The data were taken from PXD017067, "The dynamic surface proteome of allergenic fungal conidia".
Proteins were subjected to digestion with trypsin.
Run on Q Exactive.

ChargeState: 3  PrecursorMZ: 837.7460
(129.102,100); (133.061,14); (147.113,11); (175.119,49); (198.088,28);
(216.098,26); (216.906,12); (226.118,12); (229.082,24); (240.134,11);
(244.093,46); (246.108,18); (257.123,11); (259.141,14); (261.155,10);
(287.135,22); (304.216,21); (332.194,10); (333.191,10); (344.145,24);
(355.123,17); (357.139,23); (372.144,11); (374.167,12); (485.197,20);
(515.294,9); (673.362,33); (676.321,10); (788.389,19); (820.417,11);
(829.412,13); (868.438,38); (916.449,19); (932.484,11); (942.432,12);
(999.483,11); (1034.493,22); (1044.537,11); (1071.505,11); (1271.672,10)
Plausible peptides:
* [+42.0106]-ADQQYKPTEHGGLKQDGTPDKR	0.99
Modified residues: acetylation on the N-terminus | Molecular formula: C106H167N33O38 | Protein match: Uncharacterized protein (AA0117_g11753, A0A4Q4N0V2) | Residues: 2-23 | Stretches of unproven order: A1-D2, P7-H10, G11-L13, G17-T18, P19-K21
Annotation:
(129.102,100) [n/a]; (133.061,14) [n/a]; (147.113,11) [n/a]; (175.119,49) [y1]; (198.088,28) [n/a];
(216.098,26) [n/a]; (216.906,12) [n/a]; (226.118,12) [n/a]; (229.082,24) [b2]; (240.134,11) [n/a];
(244.093,46) [n/a]; (246.108,18) [n/a]; (257.123,11) [n/a]; (259.141,14) [n/a]; (261.155,10) [n/a];
(287.135,22) [n/a]; (304.216,21) [n/a]; (332.194,10) [n/a]; (333.191,10) [n/a]; (344.145,24) [n/a];
(355.123,17) [n/a]; (357.139,23) [b3]; (372.144,11) [n/a]; (374.167,12) [n/a]; (485.197,20) [b4];
(515.294,9) [y4]; (673.362,33) [y6]; (676.321,10) [n/a]; (788.389,19) [y7]; (820.417,11) [n/a];
(829.412,13) [n/a]; (868.438,38) [y16^2]; (916.449,19) [y8]; (932.484,11) [y17^2]; (942.432,12) [n/a];
(999.483,11) [n/a]; (1034.493,22) [n/a]; (1044.537,11) [y9]; (1071.505,11) [n/a]; (1271.672,10) [y12]